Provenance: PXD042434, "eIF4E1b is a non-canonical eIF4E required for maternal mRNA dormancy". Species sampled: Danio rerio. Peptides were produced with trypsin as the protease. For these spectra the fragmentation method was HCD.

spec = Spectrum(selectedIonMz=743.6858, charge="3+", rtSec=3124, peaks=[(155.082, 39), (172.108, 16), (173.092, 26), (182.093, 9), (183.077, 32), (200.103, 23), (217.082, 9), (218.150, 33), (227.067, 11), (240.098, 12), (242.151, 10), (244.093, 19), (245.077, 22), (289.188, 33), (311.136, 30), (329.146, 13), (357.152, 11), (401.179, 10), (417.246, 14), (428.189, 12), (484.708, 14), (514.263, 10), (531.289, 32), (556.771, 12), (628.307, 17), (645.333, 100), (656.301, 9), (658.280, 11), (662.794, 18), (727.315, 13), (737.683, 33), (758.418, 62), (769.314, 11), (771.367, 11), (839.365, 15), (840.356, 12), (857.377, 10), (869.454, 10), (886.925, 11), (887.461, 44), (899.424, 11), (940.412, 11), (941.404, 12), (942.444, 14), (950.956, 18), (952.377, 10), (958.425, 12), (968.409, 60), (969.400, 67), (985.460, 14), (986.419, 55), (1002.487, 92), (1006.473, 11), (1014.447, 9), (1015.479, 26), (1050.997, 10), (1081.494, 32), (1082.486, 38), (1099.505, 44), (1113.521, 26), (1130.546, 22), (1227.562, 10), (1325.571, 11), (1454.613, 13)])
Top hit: QAQ[Deamidated]QERDELQDEINNQAAK
Match probability: 0.99
Calculated mass: 2228.0305 Da; Protein match: Myosin-9 isoform X1 (myh9b, A0AC58J082); Stretches of unproven order: E5-D7, A18-K19
Labelled peaks: 218.150: y2, 289.188: y3, 417.246: y4, 531.289: y5, 645.333: y6, 758.418: y7, 887.461: y8, 1002.487: y9, 1130.546: y10, 886.925: y15^2, 950.956: y16^2, 1015.479: y17^2, 1050.997: y18^2, 200.103: b2, 329.146: b3, 857.377: b7, 986.419: b8, 1099.505: b9, 1227.562: b10, 514.263: y5-NH3, 628.307: y6-NH3, 869.454: y8-H2O, 985.460: y9-NH3, 1113.521: y10-NH3, 556.771: y10-H2O^2, 942.444: y16-NH3^2, 1006.473: y17-H2O^2, 182.093: b2-H2O, 183.077: b2-NH3, 311.136: b3-H2O, 839.365: b7-H2O, 840.356: b7-NH3, 968.409: b8-H2O, 969.400: b8-NH3, 484.708: b8-H2O^2, 1081.494: b9-H2O, 1082.486: b9-NH3, 1325.571: b11-NH3, 662.794: b11-H2O^2, 1454.613: b12-NH3, 727.315: b12-H2O^2, 172.108: a2, 958.425: a8, 737.683: prec-H2O^3, 217.082: internal DE-CO, 227.067: internal DE-H2O, 242.151: internal LQ, 244.093: internal QD, 245.077: internal DE, 357.152: internal NNQ, 401.179: internal ERD, 428.189: internal NNQA